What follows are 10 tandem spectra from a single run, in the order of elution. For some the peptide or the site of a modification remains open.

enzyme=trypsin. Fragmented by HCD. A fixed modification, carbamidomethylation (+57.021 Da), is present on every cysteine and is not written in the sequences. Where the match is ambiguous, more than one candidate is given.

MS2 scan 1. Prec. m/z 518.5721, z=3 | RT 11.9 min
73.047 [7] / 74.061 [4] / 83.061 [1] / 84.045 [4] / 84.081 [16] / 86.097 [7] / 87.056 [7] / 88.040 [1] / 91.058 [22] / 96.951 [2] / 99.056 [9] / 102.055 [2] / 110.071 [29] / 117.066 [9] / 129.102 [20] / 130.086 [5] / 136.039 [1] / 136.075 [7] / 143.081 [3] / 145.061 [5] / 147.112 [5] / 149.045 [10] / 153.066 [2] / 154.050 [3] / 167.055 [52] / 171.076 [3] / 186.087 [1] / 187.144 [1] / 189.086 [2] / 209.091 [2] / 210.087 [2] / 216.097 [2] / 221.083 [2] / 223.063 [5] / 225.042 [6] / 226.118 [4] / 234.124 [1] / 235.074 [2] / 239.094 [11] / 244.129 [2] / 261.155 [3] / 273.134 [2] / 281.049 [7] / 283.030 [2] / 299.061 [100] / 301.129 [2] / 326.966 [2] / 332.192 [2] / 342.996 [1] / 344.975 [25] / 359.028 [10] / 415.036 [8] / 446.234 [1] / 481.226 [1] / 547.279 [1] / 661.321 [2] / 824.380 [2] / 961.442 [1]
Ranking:
* GSM(ox)STIHYNTNANK, 0.99
Intensity explained: 28%
Bond coverage: 9 of 13
Marked peaks:
y1^2 74.06
imm K-17 84.08
imm L/I 86.10
imm N 87.06
imm H 110.07
a2 117.07
y1-18 129.10
y1-17 130.09
imm Y 136.08
b2 145.06
y1 147.11
y2-17 244.13
y2 261.16
y3 332.19
y4 446.23
y8^2 481.23
y5 547.28
y6 661.32
y7 824.38
y8 961.44

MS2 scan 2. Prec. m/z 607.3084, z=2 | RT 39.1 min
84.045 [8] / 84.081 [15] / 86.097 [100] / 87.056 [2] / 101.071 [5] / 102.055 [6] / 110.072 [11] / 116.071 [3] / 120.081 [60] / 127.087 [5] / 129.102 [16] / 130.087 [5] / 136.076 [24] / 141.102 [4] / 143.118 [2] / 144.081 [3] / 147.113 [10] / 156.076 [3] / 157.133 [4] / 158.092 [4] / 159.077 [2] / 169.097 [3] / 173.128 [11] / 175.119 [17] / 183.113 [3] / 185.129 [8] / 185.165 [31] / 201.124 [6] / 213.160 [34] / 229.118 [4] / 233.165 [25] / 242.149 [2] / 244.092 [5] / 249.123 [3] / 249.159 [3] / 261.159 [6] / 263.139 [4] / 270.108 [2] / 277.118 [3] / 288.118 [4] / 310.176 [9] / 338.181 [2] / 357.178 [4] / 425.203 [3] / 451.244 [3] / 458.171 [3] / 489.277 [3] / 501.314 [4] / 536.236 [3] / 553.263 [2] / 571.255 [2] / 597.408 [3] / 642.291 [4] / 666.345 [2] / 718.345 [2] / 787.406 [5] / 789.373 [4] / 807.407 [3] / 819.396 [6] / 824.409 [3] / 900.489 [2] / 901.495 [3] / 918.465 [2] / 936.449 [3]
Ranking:
* LFESALQDYK, 0.99
Intensity explained: 62%
Bond coverage: 7 of 9
Marked peaks:
imm E-18 84.05
imm K-17 84.08
imm L/I 86.10
imm Q 101.07
imm E 102.06
imm F 120.08
y1-18 129.10
y1-17 130.09
imm Y 136.08
y1 147.11
int(AL-28) 157.13
int(SA) 159.08
int(AL) 185.13
a2 233.17
int(LQ) 242.15
int(QD) 244.09
int(FE-28) 249.12
b2 261.16
int(ESA-18) 270.11
int(FE) 277.12
int(ESA) 288.12
y2 310.18
int(LQD) 357.18
y3 425.20
y4-17 536.24
y4 553.26
y5 666.35
y7 824.41

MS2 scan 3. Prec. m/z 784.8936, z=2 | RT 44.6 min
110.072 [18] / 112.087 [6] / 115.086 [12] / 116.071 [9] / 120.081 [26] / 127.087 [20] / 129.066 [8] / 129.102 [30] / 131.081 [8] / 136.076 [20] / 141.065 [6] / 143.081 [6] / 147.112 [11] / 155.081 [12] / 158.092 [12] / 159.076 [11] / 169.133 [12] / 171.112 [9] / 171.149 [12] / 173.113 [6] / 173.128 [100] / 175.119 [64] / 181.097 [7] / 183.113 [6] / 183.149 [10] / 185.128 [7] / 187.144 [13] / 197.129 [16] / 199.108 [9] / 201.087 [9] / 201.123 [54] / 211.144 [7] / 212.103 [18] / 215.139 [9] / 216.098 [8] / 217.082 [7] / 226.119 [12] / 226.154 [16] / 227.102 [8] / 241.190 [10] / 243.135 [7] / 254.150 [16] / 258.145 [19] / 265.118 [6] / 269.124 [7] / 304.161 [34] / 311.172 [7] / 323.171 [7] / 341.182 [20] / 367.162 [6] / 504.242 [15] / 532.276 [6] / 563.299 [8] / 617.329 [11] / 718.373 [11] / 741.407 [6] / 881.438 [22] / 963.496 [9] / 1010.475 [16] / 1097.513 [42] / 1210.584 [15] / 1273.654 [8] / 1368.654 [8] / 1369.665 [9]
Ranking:
* SLGTLSEYTIAEER, 0.99
Intensity explained: 61%
Bond coverage: 11 of 13
Marked peaks:
imm R-17 112.09
int(GT-28) 131.08
imm Y 136.08
int(GT-18) 141.07
y1-17 158.09
int(GT) 159.08
int(LG) 171.11
a2 173.13
y1 175.12
b2-18 183.11
int(IA) 185.13
int(TL-28) 187.14
int(TL-18) 197.13
int(AE) 201.09
b2 201.12
int(TL) 215.14
int(SE) 217.08
b3 258.15
int(YT) 265.12
y2 304.16
b4-18 341.18
y4 504.24
y5 617.33
y6 718.37
y7 881.44
y8 1010.48
y9 1097.51
y10 1210.58
y12 1368.65
y12 iso1 1369.67

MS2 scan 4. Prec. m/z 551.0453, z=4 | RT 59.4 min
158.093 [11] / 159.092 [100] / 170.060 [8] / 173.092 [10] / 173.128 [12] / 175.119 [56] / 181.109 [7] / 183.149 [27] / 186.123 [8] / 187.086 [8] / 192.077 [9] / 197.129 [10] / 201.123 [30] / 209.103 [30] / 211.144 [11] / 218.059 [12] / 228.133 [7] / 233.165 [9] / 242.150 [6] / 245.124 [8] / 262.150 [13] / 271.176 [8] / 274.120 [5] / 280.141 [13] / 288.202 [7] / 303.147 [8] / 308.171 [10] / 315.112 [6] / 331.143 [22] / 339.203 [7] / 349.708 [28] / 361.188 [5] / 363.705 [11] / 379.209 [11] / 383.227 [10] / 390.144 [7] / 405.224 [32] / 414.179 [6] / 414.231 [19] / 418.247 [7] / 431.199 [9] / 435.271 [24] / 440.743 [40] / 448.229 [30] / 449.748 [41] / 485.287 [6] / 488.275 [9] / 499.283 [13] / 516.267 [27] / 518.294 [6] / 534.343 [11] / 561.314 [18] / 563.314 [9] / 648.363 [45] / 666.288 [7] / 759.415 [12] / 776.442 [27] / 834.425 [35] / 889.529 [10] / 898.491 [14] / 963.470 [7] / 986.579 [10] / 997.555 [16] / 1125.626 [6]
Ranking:
* AHAVHPITAVQLEWSLWSR, 0.95
Intensity explained: 68%
Bond coverage: 15 of 18
Marked peaks:
y1-17 158.09
imm W 159.09
int(TA) 173.09
int(SL-28) 173.13
y1 175.12
a2 181.11
int(PI-28) 183.15
int(SL) 201.12
b2 209.10
int(PI) 211.14
int(VQ) 228.13
int(QL) 242.15
y2-17 245.12
y2 262.15
int(WS) 274.12
b3 280.14
int(HAV) 308.17
b7^2 363.71
b4 379.21
int(PITA) 383.23
b8-18^2 405.22
b8^2 414.23
y3-17 431.20
b9-18^2 440.74
y3 448.23
b9^2 449.75
a5 488.28
b10^2 499.28
b5 516.27
y4 561.31
b11^2 563.31
y6 834.43
b9 898.49
y7 963.47
b10 997.56
b11 1125.63

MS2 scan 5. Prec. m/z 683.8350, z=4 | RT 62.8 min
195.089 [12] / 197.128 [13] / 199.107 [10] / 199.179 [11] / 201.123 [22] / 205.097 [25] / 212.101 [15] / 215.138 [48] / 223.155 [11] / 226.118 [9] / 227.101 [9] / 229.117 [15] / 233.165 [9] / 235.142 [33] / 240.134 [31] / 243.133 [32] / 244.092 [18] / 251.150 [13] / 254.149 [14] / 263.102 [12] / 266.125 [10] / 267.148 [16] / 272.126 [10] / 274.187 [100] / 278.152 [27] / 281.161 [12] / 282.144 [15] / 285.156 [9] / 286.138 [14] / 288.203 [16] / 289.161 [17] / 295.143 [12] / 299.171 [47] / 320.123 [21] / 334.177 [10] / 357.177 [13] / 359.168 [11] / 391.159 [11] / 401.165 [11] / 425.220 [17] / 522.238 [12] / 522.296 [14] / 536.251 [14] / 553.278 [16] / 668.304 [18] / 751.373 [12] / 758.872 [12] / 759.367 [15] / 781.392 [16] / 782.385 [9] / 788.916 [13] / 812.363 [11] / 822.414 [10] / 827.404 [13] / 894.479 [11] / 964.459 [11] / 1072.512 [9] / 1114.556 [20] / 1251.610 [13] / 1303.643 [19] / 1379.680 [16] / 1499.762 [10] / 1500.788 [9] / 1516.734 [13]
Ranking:
* NAIEAGFDGVEIHGAHGYLLDQFMK, 0.90
Intensity explained: 35%
Bond coverage: 11 of 24
Marked peaks:
int(HGA) 266.13
y2 278.15
b3-18 281.16
b3-17 282.14
int(GVE) 286.14
b3 299.17
int(GFD) 320.12
int(GYL) 334.18
int(LDQ) 357.18
int(DQF) 391.16
int(DGVE) 401.17
y3 425.22
y4-17 536.25
y4 553.28
y5 668.30
y13^2 758.87
y13^2 iso1 759.37
y6 781.39
y7 894.48
y9 1114.56
y10 1251.61
y12 1379.68
y13 1516.73

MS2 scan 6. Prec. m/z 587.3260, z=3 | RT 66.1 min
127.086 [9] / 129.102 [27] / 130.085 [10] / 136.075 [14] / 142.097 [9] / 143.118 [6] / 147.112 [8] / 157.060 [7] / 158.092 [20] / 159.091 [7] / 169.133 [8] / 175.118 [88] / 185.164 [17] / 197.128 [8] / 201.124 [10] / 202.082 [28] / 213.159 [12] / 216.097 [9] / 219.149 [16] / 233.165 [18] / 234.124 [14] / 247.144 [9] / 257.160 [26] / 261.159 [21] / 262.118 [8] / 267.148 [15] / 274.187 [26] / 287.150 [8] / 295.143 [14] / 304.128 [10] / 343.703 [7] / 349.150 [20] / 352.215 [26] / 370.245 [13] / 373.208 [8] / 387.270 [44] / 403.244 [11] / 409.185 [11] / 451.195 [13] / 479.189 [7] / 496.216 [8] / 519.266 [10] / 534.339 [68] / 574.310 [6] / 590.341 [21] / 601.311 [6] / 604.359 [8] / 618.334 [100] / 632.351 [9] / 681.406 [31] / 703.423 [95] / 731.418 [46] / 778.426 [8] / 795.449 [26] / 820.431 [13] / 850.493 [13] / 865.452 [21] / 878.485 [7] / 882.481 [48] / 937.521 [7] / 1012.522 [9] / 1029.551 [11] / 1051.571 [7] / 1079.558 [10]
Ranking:
* VFRTNIFSNFFLVR, 0.99
Intensity explained: 80%
Bond coverage: 11 of 13
Marked peaks:
y1-17 158.09
y1 175.12
int(LV-28) 185.16
int(SN) 202.08
int(LV) 213.16
int(TN) 216.10
a2 219.15
int(IF-28) 233.17
int(NF-28) 234.12
b2 247.14
y2-17 257.16
int(IF) 261.16
int(NF) 262.12
int(FF-28) 267.15
y2 274.19
int(FF) 295.14
int(FSN) 349.15
y3-17 370.25
y3 387.27
b3 403.24
int(NFF) 409.19
int(FSNF) 496.22
int(FRTN) 519.27
y4 534.34
a5 590.34
b5-17 601.31
b5 618.33
y5 681.41
a6 703.42
b6 731.42
y6-17 778.43
y6 795.45
a7 850.49
y7-17 865.45
b7 878.49
y7 882.48
y8-17 1012.52
y8 1029.55
a9 1051.57
b9 1079.56

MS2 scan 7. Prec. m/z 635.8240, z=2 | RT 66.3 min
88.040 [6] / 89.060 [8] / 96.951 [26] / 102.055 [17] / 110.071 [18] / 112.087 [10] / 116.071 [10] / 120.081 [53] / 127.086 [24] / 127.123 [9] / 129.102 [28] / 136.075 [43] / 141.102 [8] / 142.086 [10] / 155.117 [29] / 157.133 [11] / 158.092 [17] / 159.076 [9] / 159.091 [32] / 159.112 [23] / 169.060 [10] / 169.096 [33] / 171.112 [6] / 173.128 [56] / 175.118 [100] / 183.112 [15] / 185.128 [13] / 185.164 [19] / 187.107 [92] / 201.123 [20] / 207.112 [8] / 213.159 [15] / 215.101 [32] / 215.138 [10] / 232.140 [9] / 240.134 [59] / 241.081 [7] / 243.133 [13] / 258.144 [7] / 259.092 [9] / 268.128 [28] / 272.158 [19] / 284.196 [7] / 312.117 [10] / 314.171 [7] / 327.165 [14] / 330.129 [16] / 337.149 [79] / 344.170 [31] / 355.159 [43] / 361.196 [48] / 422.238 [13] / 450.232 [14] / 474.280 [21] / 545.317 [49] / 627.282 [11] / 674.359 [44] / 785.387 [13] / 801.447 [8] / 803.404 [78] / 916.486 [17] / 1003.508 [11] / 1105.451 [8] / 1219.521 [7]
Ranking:
* (pyro)-QGVSLEEALWR, 0.99
Intensity explained: 70%
Bond coverage: 9 of 10
Marked peaks:
imm E 102.06
imm R-17 112.09
int(AL-28) 157.13
y1-17 158.09
imm W 159.09
int(VS-28) 159.11
b2 169.06
int(VS-18) 169.10
int(SL-28) 173.13
y1 175.12
int(SL-18) 183.11
int(AL) 185.13
int(VS) 187.11
int(SL) 201.12
int(LE-28) 215.14
a3 240.13
int(EE-18) 241.08
int(LE) 243.13
int(EE) 259.09
b3 268.13
int(EEA-18) 312.12
int(EAL) 314.17
a4 327.17
int(EEA) 330.13
b4-18 337.15
y2-17 344.17
b4 355.16
y2 361.20
b5-18 450.23
y3 474.28
y4 545.32
y5 674.36
y6-18 785.39
y6 803.40
y7 916.49
y8 1003.51

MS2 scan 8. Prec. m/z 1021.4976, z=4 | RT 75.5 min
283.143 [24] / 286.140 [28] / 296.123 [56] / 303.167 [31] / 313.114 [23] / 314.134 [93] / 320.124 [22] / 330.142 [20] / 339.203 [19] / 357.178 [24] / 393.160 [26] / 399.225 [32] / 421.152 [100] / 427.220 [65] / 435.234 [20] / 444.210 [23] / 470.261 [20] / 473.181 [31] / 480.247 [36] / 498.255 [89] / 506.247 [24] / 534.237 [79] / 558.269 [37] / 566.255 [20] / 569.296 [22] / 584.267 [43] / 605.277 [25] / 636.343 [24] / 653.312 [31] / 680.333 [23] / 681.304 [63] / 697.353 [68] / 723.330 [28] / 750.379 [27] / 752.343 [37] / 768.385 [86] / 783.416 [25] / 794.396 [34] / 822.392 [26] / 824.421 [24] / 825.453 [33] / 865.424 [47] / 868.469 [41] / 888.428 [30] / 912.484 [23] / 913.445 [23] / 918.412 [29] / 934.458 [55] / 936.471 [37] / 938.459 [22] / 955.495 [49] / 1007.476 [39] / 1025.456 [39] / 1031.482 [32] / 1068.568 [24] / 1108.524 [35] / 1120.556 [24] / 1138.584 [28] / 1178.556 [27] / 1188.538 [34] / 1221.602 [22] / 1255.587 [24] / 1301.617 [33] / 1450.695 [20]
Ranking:
* AAQPSEIAPCYLFLASLQDSSYFTGQVLHPNGGM(ox)IVNA, 0.60
Marked peaks:
y3-17 286.14
int(PSE-18) 296.12
y3 303.17
int(PSE) 314.13
int(LQD) 357.18
y4-17 399.23
int(PCY) 421.15
int(PSEI) 427.22
int(SLQD) 444.21
int(PNGGM(ox)) 473.18
int(PSEIA) 498.26
int(PCYL) 534.24
b6-18 566.26
b6 584.27
b7-17 680.33
int(PCYLF) 681.30
b7 697.35
b8-18 750.38
b8 768.39
int(PCYLFL) 794.40
y9 888.43
b10-18 1007.48
y11 1138.58
b11 1188.54
b12 1301.62

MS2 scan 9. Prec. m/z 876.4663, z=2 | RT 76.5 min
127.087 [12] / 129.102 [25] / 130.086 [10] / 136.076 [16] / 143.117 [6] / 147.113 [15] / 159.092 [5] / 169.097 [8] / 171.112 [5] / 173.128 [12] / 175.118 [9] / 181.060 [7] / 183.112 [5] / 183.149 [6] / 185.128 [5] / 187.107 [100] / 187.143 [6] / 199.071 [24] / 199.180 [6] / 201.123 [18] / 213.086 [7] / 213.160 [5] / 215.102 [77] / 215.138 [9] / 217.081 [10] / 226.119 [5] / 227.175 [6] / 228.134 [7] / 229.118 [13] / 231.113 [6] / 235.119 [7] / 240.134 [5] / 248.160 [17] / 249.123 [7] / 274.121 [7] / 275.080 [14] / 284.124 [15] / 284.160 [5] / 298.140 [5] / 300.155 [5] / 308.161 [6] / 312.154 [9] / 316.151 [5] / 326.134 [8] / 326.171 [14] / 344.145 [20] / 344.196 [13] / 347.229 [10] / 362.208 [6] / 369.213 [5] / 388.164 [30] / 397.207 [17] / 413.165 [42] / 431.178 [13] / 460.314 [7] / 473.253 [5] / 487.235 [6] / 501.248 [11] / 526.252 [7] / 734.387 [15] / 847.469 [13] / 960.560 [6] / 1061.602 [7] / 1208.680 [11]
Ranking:
* DVESIFTIICNLVTK, 0.99
Intensity explained: 77%
Bond coverage: 12 of 14
Marked peaks:
y1-18 129.10
y1-17 130.09
y1 147.11
int(SI-28) 173.13
int(SI-18) 183.11
a2 187.11
int(TI-28) 187.14
int(ES-18) 199.07
int(II-28) 199.18
int(SI) 201.12
int(LV) 213.16
b2 215.10
int(TI) 215.14
int(ES) 217.08
int(II) 227.18
int(NL) 228.13
int(VE) 229.12
int(FT-18) 231.11
y2 248.16
int(FT) 249.12
int(IC) 274.12
int(CN) 275.08
a3 316.15
b3-18 326.13
b3 344.15
int(IFT-18) 344.20
y3 347.23
int(IFT) 362.21
int(ICN) 388.16
b4-18 413.17
b4 431.18
y4 460.31
int(CNLV) 487.24
int(IICN) 501.25
b5-18 526.25
y6 734.39
y7 847.47
y8 960.56
y9 1061.60
y10 1208.68

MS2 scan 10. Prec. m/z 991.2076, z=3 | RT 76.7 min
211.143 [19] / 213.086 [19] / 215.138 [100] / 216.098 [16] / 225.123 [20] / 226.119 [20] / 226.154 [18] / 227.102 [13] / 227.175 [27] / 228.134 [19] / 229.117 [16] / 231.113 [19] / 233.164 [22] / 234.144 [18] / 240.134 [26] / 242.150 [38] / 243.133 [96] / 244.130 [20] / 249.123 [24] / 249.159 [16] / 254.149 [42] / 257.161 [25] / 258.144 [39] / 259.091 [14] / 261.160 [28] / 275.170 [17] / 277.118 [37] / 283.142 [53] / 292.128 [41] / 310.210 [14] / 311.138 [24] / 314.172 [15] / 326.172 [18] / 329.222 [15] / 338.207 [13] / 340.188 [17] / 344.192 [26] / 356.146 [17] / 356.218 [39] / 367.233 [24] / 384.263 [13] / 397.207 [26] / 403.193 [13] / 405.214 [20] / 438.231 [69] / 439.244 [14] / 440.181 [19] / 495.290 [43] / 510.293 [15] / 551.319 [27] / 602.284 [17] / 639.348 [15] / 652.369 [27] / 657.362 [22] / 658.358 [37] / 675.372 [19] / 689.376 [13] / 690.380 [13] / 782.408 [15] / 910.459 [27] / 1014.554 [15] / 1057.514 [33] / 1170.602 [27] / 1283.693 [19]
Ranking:
* ELLFTAPGVLQYLSGVILFEETLYQK, 0.90
Intensity explained: 50%
Bond coverage: 11 of 25
Marked peaks:
a2 215.14
b2-18 225.12
int(APG) 226.12
b2 243.13
int(SGV) 244.13
int(PGV) 254.15
y2-18 257.16
y2-17 258.14
y2 275.17
b3-18 338.21
b3 356.22
int(PGVL) 367.23
int(LQY) 405.21
y3 438.23
int(PGVLQ) 495.29
y4 551.32
y5 652.37
b6-18 657.36
int(PGVLQY) 658.36
b6 675.37
y7 910.46
y8 1057.51
y9 1170.60
y10 1283.69